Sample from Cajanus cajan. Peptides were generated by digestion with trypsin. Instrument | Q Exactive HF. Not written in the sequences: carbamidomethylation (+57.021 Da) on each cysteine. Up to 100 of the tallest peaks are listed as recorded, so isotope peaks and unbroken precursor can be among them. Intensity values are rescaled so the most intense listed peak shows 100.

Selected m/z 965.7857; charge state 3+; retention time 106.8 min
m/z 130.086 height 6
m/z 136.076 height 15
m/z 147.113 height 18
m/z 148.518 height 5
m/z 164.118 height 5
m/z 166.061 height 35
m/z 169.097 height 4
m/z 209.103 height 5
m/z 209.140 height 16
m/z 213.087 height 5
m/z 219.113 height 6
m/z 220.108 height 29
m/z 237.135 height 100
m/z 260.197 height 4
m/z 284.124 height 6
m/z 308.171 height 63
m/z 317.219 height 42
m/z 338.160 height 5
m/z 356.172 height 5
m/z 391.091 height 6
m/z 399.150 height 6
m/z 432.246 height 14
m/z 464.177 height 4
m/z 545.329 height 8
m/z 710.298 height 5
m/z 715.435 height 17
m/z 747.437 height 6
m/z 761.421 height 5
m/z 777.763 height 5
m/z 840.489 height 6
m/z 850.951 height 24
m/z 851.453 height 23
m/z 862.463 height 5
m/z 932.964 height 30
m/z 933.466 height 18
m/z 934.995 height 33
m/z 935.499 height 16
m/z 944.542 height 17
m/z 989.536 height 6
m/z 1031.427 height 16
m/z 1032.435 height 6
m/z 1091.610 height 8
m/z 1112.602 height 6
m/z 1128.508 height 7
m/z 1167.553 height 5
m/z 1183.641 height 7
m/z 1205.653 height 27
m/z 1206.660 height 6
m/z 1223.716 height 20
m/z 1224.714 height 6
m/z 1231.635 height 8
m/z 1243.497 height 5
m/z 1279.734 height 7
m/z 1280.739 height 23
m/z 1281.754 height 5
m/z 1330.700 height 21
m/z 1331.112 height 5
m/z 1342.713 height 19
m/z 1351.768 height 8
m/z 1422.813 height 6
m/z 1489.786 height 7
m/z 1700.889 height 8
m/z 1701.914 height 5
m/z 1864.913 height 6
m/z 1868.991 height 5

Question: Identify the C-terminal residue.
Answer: Lysine, symbol K.

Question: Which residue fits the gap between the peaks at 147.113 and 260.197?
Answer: Taking the difference yields 113.084, in agreement with leucine or isoleucine (L/I), residue mass 113.084.

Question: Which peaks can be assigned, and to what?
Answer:
  147.11 y1+
  260.20 y2+
  317.22 y3+
  432.25 y4+
  545.33 y5+
  715.44 y7+
  944.54 y9+
  1091.61 y10+
  1205.65 y11+
  1342.71 y12+
  1489.79 y13+
  1864.91 y16+
  932.96 y16++
  237.14 b2+
  308.17 b3+
  1031.43 b9+
  1243.50 b11+
  130.09 y1-NH3+
  209.14 a2+
  209.10 HA internal
  213.09 DP internal
  219.11 AF internal
  356.17 HAF internal
  391.09 CDD internal
  136.08 imm Y
  933.47 y16++ 13C
  1032.44 b9+ 13C
  1206.66 y11+ 13C

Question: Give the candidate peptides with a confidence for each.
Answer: VHAFSVCDDPDYFHNFTQGLLDGLK
Estimated probability: 0.99
Alternatives: nothing close